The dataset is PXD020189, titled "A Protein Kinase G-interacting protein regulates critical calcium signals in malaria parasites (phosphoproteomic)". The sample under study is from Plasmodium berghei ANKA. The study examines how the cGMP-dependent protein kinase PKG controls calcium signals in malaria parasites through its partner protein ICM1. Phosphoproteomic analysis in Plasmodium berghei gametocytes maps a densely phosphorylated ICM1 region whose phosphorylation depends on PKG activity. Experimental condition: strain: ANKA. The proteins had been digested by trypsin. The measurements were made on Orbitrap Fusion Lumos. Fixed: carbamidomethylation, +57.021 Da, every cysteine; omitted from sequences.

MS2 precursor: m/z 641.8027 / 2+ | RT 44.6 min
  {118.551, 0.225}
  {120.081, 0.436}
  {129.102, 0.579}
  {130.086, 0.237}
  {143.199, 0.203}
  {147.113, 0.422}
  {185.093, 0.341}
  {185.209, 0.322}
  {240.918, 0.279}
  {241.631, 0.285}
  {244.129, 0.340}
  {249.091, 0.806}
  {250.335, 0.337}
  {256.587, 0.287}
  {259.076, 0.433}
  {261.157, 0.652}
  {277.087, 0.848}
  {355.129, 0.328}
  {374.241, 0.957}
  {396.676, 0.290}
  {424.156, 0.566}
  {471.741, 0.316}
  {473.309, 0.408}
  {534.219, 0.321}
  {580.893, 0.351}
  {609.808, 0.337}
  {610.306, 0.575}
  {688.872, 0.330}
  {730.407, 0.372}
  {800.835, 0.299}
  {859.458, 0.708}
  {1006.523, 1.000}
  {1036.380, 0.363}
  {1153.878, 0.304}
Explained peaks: {"147.113": "y(1)", "261.157": "y(2)", "374.241": "y(3)", "473.309": "y(4)", "730.407": "y(6)", "859.458": "y(7)", "1006.523": "y(8)", "277.087": "b(2)", "424.156": "b(3)", "129.102": "y(1)-H2O", "130.086": "y(1)-NH3", "244.129": "y(2)-NH3", "259.076": "b(2)-H2O", "249.091": "a(2)", "609.808": "prec-CH4SO^2+", "534.219": "int(EFEQ)", "120.081": "immonium F"}
Candidate: M[+15.9949]EFEQEVLNK
Posterior probability: 0.99
Mods: oxidation on M1
Formula: C55H87N13O20S
Precursor mass error: -0.2 ppm
Explained intensity: 63%
Backbone bonds with an ion: 7 of 9
Neutral mass: 1281.591 Da